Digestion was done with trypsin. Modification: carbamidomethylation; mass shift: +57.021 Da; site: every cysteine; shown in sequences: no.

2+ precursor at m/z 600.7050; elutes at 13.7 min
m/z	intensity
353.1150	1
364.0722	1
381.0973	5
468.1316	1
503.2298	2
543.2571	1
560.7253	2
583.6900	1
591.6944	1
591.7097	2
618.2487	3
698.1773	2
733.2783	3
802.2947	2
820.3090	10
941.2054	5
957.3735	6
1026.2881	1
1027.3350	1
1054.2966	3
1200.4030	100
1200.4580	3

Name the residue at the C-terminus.
K, that is, lysine.

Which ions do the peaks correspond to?
503.2298  y3+
618.2487  y4+
733.2783  y5+
820.3090  y6+
957.3735  y7+
381.0973  b2+
468.1316  b3+
698.1773  b5+
941.2054  b6+
1054.2966  b7+
802.2947  y6-H2O+
591.6944  precursor-H2O++
1200.4030  precursor+

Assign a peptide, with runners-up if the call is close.
Y[Phospho]HSDDY[Phospho]IK
Probability correct: 99%
Also possible: nothing close

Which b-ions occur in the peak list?
b2, b3, b5, b6 and b7.

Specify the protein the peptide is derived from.
Histone deacetylase 1 (HDAC1, Q13547), residues 67 to 74.

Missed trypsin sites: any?
No missed cleavages.

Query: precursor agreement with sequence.
Using the theoretical m/z of 600.7041, one obtains an error of +1.4 ppm.